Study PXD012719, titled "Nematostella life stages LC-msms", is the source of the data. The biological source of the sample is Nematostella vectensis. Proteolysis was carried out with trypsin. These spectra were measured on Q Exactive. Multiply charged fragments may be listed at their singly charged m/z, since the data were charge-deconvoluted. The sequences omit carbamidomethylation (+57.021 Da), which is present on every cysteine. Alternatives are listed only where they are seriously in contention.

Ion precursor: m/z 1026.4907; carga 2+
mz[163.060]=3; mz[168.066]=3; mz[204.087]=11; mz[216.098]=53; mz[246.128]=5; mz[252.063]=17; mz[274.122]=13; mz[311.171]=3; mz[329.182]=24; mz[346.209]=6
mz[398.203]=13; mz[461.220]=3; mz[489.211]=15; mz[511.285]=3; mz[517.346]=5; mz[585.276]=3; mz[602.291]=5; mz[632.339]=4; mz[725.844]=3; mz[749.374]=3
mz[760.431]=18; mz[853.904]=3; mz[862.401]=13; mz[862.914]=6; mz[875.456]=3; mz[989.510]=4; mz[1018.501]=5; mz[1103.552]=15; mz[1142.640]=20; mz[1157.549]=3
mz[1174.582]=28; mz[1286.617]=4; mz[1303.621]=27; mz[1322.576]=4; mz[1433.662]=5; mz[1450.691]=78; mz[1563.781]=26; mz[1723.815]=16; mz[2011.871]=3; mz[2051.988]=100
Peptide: TNICIFEANNDNETLRK
Match confidence: 99%
Could also be: nothing close
Explained intensity: 82%
Bonds covered: 11 of 16
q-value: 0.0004
Order taken from the database: T1-N2, N12-E13, T14-K17
Peaks accounted for:
b2: 216.098
IC-CO internal: 246.128
IC internal: 274.122
b3-H2O: 311.171
b3: 329.182
a4: 461.220
b4: 489.211
y4: 517.346
b5-NH3: 585.276
b5: 602.291
y12(2+): 725.844
b6: 749.374
y6: 760.431
y14-NH3(2+): 853.904
y14(2+): 862.401
y7: 875.456
y8: 989.510
y9: 1103.552
y10-NH3: 1157.549
y10: 1174.582
y11: 1303.621
y12-NH3: 1433.662
y12: 1450.691
y13: 1563.781
y14: 1723.815
prec: 2051.988